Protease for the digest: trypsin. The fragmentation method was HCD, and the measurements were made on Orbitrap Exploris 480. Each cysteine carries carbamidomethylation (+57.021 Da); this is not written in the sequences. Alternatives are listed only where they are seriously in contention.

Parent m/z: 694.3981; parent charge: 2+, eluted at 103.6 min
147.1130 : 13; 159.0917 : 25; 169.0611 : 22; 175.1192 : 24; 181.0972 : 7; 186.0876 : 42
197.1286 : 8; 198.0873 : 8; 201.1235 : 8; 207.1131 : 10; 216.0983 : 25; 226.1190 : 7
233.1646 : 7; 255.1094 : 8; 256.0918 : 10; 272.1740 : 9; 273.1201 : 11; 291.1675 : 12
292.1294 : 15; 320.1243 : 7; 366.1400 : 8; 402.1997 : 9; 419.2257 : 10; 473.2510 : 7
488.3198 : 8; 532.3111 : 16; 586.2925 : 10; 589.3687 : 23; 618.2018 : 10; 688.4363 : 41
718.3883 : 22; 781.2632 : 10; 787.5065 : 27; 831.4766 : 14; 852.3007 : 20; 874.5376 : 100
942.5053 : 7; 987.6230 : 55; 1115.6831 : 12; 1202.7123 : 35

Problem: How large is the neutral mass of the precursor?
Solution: Using (m/z − 1.00728) × 2, the mass is 1386.782 Da.

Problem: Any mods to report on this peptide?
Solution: Nope.

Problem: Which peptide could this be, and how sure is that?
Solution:
- GQSQLSVVTSLLR, probability 99%

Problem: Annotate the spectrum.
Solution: 169.0611 -> b2-NH3; 175.1192 -> y1; 186.0876 -> b2; 198.0873 -> int(QS-H2O); 201.1235 -> int(LS); 216.0983 -> int(QS); 255.1094 -> b3-H2O; 256.0918 -> b3-NH3; 273.1201 -> b3; 488.3198 -> y4; 589.3687 -> y5; 688.4363 -> y6; 787.5065 -> y7; 874.5376 -> y8; 987.6230 -> y9; 1115.6831 -> y10; 1202.7123 -> y11

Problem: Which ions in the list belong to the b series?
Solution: b2 and b3.

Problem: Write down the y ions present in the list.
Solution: y1, y4, y5, y6, y7, y8, y9, y10 and y11.

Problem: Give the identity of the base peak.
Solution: That's y8 at m/z 874.5376, in other words the last 8 residues (SVVTSLLR), charge 1+.